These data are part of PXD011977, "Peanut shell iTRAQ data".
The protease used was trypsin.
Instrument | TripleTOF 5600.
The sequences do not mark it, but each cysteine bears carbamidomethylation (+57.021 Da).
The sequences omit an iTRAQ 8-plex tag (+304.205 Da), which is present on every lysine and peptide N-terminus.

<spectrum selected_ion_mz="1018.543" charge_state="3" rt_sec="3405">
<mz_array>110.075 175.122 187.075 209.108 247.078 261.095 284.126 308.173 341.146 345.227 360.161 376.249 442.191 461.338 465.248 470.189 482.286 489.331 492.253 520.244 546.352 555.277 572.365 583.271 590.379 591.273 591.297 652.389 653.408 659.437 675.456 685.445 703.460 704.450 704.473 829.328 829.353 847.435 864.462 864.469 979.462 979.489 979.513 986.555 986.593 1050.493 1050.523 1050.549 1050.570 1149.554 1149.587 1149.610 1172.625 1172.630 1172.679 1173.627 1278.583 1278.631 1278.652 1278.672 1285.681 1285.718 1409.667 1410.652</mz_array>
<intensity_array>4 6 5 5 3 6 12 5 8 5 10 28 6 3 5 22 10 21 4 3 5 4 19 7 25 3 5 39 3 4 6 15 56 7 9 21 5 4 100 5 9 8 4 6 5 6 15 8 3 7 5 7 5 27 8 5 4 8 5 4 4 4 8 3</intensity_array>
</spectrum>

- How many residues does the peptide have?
  Number of residues: 26.

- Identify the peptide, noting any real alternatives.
  AITLPGEGEIMDLMEVADPDAVHAVR (99%)

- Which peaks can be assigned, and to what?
  175.122,y1
308.173,int AVH
341.146,int PGEG
345.227,y3
360.161,int IMD
376.249,b1
461.338,a2
465.248,y4-NH3
470.189,int PGEGE
482.286,y4
489.331,b2
572.365,b3-H2O
583.271,int PGEGEI
590.379,b3
652.389,y6
685.445,b4-H2O
703.460,b4
847.435,y8-NH3
864.469,y8
979.489,y9
986.593,b7
1050.523,y10
1149.610,y11
1172.630,b9
1173.627,b9 isotope
1278.652,y12
1285.718,b10
1409.667,y13

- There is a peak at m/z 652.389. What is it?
  The signal at m/z 652.389 corresponds to y6, namely the last 6 residues (AVHAVR), charge 1+.